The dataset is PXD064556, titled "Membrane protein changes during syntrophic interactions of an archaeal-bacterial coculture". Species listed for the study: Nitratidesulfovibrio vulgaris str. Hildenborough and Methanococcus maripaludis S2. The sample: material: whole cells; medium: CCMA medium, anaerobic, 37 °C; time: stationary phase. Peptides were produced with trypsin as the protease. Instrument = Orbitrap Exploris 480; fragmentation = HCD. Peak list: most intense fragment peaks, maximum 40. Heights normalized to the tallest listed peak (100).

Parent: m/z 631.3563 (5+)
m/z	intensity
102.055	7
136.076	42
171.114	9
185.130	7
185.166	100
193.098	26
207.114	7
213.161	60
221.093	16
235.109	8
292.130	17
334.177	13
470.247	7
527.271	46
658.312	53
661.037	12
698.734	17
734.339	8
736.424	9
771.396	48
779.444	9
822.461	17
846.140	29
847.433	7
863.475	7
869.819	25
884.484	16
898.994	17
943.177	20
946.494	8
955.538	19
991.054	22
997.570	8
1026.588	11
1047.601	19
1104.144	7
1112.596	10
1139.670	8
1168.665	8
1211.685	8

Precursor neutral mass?
Take the m/z, subtract 1.00728, multiply what remains by 5, and you get 3151.745 Da.

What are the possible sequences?
IVIGYAAEEILALAEKEKVDLIIMGTHGR
Chance of being right: 0.99

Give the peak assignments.
102.055 Imm-E | 136.076 Imm-Y | 171.114 int. IG | 185.130 int. LA | 185.166 a2 | 193.098 int. GY-CO | 207.114 int. YA-CO | 213.161 b2 | 221.093 int. GY | 235.109 int. YA | 292.130 int. GYA | 334.177 int. IGY | 470.247 y4 | 527.271 y5 | 658.312 y6 | 661.037 y18³⁺ | 698.734 y19³⁺ | 736.424 y20³⁺ | 771.396 y7 | 779.444 y21³⁺ | 822.461 y22³⁺ | 846.140 y23³⁺ | 863.475 y15²⁺ | 869.819 y24³⁺ | 884.484 y8 | 898.994 y16²⁺ | 943.177 y26³⁺ | 946.494 b9 | 955.538 y17²⁺ | 991.054 y18²⁺ | 997.570 y9 | 1047.601 y19²⁺ | 1104.144 y20²⁺ | 1112.596 y10 | 1168.665 y21²⁺